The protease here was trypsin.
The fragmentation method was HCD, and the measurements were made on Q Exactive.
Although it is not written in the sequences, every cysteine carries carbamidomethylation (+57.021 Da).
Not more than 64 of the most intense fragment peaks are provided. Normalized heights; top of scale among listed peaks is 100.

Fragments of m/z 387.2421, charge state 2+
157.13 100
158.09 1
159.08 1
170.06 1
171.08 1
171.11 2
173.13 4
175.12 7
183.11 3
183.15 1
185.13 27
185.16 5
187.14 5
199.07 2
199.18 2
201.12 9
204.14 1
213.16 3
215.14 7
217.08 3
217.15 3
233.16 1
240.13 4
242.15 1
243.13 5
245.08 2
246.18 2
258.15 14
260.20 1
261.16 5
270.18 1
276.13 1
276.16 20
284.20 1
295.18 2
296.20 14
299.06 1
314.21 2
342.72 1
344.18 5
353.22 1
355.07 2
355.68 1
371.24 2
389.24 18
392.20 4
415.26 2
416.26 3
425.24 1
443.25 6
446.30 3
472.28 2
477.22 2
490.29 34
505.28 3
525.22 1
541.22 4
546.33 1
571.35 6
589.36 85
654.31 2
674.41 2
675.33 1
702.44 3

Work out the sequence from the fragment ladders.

At charge 2+, a precursor m/z of 387.2421 gives a neutral mass of 772.470 Da.

y-ion series, C-terminus onward, starting at 19.018 (water plus a proton):
y2 276.16: +257.14 = a gap that fits E + K, or R + T (order open)
y3 389.24: +113.08 = L/I
y4 490.29: +101.05 = T
y5 589.36: +99.07 = V
y6 702.44: +113.08 = L/I
How far from the last y ion to MH+? 71.04 = A

b series, N-terminal residue first, counted from a proton (1.007):
b2 185.13: +184.12 = a gap that fits A + L/I (order open)
b3 284.20: +99.07 = V

Partial sequence: ALVTL[257.14]. L = Leu or Ile.

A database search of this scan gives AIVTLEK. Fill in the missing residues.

- EK: calculated 257.138, observed 257.14
Peptide mass: 772.469 Da (calculated).

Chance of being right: 99%
Peak identities: 157.13 is a2; 173.13 is internal-VT-CO; 183.11 is internal-VT-H2O; 185.13 is b2; 185.16 is internal-IV-CO; 187.14 is internal-TL-CO; 201.12 is internal-VT; 213.16 is internal-IV; 215.14 is internal-TL; 243.13 is internal-LE; 258.15 is y2-H2O; 276.16 is y2; 284.20 is b3; 295.18 is y5++; 296.20 is internal-IVT-H2O; 314.21 is internal-IVT; 342.72 is y6-H2O++; 344.18 is internal-TLE; 389.24 is y3; 443.25 is internal-VTLE; 472.28 is y4-H2O; 490.29 is y4; 571.35 is y5-H2O; 589.36 is y5; 702.44 is y6